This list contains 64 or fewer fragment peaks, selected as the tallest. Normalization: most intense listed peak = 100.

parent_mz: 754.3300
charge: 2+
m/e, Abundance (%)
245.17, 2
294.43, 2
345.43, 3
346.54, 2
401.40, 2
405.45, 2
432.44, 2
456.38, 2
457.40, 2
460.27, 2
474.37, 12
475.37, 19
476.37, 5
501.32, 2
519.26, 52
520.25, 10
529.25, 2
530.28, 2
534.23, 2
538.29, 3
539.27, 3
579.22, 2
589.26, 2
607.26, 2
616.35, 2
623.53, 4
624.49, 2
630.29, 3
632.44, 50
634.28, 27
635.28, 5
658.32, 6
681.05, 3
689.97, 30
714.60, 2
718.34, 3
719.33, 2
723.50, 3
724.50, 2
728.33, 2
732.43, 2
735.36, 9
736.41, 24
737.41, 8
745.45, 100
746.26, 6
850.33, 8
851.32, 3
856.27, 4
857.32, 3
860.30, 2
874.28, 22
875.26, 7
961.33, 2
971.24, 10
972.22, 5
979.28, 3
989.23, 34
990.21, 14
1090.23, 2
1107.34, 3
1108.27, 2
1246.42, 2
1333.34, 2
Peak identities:
y5	519.26
y6	634.28
y8	850.33
y9	979.28
y10	1107.34
y11^2	632.44
y12^2	689.97
b5	658.32
b7	874.28
b8	989.23
b7-18	856.27
b8-18	971.24
a5	630.29
prec-18^2	745.45
y5+i	520.25
y6+i	635.28
y8+i	851.32
b7+i	875.26
b8+i	990.21
y10+i	1108.27
Peptide: EDRQETDDSGLSR (confidence 99%)
Theoretical neutral mass: 1506.6546 Da | Precursor mass error: -6.1 ppm | Bonds covered: 7 of 12 | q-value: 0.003 | From protein: Collagen IV NC1 domain-containing protein (BEMITA_LOCUS2106, A0A9P0G1N5) | Position in protein: 26-38 | Organism: Bemisia tabaci | Order not shown by the fragments: T6-D7, S9-R13

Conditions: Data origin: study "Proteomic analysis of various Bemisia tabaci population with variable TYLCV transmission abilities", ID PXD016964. Source species: Bemisia tabaci. Sample details: material: whole adult insects; medium: cotton seedlings. Cleaved with trypsin. The experiment used LTQ Orbitrap Velos as its mass spectrometer. Fragment m/z values are accurate only to about 0.5.